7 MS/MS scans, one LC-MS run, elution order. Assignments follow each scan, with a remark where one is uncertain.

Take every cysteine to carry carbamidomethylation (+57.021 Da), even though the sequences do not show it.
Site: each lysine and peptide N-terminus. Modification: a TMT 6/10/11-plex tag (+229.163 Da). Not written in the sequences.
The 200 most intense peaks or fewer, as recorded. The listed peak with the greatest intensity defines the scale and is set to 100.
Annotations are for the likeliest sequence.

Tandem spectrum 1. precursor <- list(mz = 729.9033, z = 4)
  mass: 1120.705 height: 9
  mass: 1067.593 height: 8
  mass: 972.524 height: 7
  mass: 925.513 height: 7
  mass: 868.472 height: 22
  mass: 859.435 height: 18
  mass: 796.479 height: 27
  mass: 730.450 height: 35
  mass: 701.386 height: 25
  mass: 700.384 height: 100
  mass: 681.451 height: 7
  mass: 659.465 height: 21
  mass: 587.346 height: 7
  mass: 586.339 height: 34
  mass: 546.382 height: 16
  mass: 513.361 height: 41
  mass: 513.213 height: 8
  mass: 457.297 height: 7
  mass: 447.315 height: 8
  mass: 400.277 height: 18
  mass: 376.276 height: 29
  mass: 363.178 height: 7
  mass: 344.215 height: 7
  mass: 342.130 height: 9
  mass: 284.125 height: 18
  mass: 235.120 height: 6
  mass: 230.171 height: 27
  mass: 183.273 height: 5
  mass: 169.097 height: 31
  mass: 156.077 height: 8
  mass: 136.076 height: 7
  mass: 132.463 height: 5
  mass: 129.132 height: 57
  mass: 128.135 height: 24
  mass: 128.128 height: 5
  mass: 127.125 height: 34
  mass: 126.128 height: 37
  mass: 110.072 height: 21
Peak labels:
ion	m/z
y1 +K	376.276
y2 +A	447.315
y3 +V	546.382
y4 +I	659.465
y8	1120.705
b1 +N	344.215
b2 +I	457.297
b3 +E	586.339
b4 +N	700.384
b6 +PA	868.472
PA internal	169.097
HP internal	235.120
PHQ internal	363.178
Imm-H	110.072
Imm-Y	136.076
whole tag	230.171
reporter ion	126.128
reporter ion	127.125
reporter ion	128.128
reporter ion	128.135
reporter ion	129.132
b3 isotope	587.346
b4 isotope	701.386
Call: NIENPAIADVYTEHPHQVIVAK, 0.90
Mass error: -2.4 ppm; Intensity explained: 71%; Cleavages seen: 10 of 21; Source protein: WD repeat domain 1 (wdr1, Q7ZVQ3)
Probably mixed in: VALPADEAAPAVPDEPMEH (3+), giving y1 156.077, b2 400.277, y4 513.213, b3 513.361, b5 681.451, b6 796.479, b9 1067.593

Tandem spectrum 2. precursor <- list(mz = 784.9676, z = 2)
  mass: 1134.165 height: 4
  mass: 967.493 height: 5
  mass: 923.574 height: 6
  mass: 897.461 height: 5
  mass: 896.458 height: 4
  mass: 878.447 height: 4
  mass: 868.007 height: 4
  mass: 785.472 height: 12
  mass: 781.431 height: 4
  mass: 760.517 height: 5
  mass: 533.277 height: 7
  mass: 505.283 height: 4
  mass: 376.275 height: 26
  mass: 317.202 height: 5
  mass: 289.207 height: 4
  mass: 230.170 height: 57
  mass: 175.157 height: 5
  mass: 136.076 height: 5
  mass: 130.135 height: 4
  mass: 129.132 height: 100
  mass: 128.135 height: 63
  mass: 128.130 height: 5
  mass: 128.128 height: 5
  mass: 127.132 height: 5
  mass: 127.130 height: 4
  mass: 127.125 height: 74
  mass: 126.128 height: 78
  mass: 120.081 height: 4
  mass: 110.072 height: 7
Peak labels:
ion	m/z
y1 +K	376.275
y5	760.517
y6 +Y	923.574
b1 +S	317.202
b3 +SE	533.277
b6 +LYS	896.458
b7 +A	967.493
b6-H2O	878.447
a1	289.207
a3	505.283
Imm-Y	136.076
whole tag	230.170
reporter ion	126.128
reporter ion	127.125
reporter ion	127.130
reporter ion	127.132
reporter ion	128.128
reporter ion	128.130
reporter ion	128.135
reporter ion	129.132
reporter ion	130.135
b6 isotope	897.461
Call: SSELYSALIK, 0.99
Mass error: -1.3 ppm; Intensity explained: 92%; Cleavages seen: 7 of 9; Source protein: CAAX prenyl protease (zmpste24, Q802Z1)

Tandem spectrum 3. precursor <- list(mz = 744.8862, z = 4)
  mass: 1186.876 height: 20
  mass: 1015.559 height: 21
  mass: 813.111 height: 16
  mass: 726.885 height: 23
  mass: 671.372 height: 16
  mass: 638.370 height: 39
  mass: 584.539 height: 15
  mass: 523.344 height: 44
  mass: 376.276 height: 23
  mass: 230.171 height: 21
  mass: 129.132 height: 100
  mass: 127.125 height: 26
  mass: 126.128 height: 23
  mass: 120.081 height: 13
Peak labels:
ion	m/z
y1 +K	376.276
y2 +F	523.344
y3 +D	638.370
b8	1015.559
b12++	726.885
Imm-F	120.081
whole tag	230.171
reporter ion	126.128
reporter ion	127.125
reporter ion	129.132
Call: TVLSANAEHTAQIEGLMDDIDFK, 0.60

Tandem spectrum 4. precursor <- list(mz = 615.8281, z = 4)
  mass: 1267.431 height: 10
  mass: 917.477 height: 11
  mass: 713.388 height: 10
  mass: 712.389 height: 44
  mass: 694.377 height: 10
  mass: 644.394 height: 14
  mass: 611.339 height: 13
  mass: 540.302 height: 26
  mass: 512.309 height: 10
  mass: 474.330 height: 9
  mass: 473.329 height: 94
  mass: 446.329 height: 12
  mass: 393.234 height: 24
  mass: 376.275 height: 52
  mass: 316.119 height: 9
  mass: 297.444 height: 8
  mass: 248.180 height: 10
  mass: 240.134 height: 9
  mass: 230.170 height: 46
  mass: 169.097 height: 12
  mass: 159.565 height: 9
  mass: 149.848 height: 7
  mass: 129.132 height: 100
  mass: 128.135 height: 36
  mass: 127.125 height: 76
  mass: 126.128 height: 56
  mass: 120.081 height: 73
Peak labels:
ion	m/z
y1 +K	376.275
y2 +P	473.329
y4 +GN	644.394
b1 +Y	393.234
b2 +F	540.302
b3 +A	611.339
b4 +T	712.389
b4-H2O	694.377
a2	512.309
PA internal	169.097
PAA internal	240.134
Imm-F	120.081
whole tag	230.170
reporter ion	126.128
reporter ion	127.125
reporter ion	128.135
reporter ion	129.132
y2 isotope	474.330
b4 isotope	713.388
Call: YFATFGNLSSPAAIM[Oxidation]GNPK, 0.90
Mass error: -3.7 ppm; Intensity explained: 90%; Cleavages seen: 7 of 18

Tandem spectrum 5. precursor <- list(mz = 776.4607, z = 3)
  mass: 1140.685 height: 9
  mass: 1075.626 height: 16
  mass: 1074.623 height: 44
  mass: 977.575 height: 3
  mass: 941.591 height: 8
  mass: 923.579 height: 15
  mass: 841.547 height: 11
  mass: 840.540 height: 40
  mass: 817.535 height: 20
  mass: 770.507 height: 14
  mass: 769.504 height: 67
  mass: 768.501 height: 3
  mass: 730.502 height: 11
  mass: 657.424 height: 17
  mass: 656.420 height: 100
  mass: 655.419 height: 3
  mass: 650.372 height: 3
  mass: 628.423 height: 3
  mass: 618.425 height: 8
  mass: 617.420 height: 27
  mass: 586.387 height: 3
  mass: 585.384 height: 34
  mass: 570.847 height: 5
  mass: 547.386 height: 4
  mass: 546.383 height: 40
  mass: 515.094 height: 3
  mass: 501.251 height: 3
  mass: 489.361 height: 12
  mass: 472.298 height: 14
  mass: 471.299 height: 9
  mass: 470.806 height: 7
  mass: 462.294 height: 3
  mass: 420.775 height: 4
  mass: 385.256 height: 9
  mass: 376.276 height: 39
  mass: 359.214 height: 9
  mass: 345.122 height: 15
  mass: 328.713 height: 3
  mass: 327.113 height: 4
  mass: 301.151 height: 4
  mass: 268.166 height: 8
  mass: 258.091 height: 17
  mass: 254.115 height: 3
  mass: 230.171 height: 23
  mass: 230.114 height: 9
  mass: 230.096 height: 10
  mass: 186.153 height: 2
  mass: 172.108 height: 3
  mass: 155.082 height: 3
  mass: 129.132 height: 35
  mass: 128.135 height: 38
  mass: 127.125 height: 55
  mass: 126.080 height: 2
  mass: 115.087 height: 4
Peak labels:
ion	m/z
y1 +K	376.276
y2 +I	489.361
y3 +G	546.383
y4 +A	617.420
y5 +L	730.502
y6 +S	817.535
y7 +C	977.575
y8 +P	1074.623
b1 +E	359.214
b2 +L	472.298
b3 +L	585.384
b4 +A	656.420
b5 +L	769.504
b6 +A	840.540
b7 +T	941.591
b9 +QA	1140.685
b7-H2O	923.579
a4	628.423
PC-CO internal	230.096
TQ internal	230.114
PC internal	258.091
ATQ internal	301.151
PCS-H2O internal	327.113
PCS internal	345.122
whole tag	230.171
reporter ion	127.125
reporter ion	128.135
reporter ion	129.132
y3 isotope	547.386
b3 isotope	586.387
y4 isotope	618.425
b4 isotope	657.424
b5 isotope	770.507
b6 isotope	841.547
y8 isotope	1075.626
Call: ELLALATQAIPCSLAGIK, 0.99
Mass error: -4.2 ppm; Intensity explained: 91%; Cleavages seen: 16 of 17; Source protein: Tudor domain-containing protein 1 (tdrd1, Q58EK5)

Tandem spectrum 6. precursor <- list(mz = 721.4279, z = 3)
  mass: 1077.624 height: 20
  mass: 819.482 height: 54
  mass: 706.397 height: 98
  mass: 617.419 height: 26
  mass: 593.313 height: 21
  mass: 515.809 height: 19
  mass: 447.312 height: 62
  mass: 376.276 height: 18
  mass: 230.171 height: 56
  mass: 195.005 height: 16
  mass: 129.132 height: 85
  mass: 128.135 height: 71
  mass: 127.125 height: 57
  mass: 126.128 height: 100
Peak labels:
ion	m/z
y1 +K	376.276
y2 +A	447.312
y4 +GL	617.419
b3 +YEA	593.313
b4 +L	706.397
b5 +L	819.482
whole tag	230.171
reporter ion	126.128
reporter ion	127.125
reporter ion	128.135
reporter ion	129.132
Call: YEALLLSGIVQEGLAK, 0.90
Mass error: -6.7 ppm; Intensity explained: 92%; Cleavages seen: 6 of 15; Source protein: Vitellogenin 2 (vtg2, Q1MTC4)

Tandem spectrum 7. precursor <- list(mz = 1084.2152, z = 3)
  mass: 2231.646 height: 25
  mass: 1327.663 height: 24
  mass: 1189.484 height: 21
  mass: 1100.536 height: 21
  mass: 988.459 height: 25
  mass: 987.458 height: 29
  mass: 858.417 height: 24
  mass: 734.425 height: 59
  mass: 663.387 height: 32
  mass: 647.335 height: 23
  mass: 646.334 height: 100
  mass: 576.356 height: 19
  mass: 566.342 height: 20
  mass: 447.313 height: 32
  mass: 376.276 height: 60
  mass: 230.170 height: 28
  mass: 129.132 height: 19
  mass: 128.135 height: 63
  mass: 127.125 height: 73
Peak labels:
ion	m/z
y1 +K	376.276
y2 +A	447.313
y3 +E	576.356
y4 +S	663.387
y5 +A	734.425
b4	646.334
b6 +PD	858.417
b7 +E	987.458
b8 +L	1100.536
b11 +GGL	1327.663
whole tag	230.170
reporter ion	127.125
reporter ion	128.135
reporter ion	129.132
b4 isotope	647.335
b7 isotope	988.459
Call: SNTNPDELGGLANQLTTEFGDLASEAK, 0.90
Mass error: -5.2 ppm; Intensity explained: 91%; Cleavages seen: 10 of 26; Source protein: Talin-1 isoform X1 (tln1, A0A8M2B1K5)

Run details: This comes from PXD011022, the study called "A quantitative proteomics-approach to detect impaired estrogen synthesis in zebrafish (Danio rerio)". Organism(s): Danio rerio. Tissue homogenized in urea/thiourea/CHAPS/TEAB; TCEP reduction, iodoacetamide alkylation, overnight trypsin digestion; TMT-6plex labelling and pooling; nanoLC gradient 5–95% acetonitrile, data-dependent acquisition on Q Exactive. The sample: material: testis; time: 21 days exposure. For digestion, trypsin was used. Instrument = Q Exactive.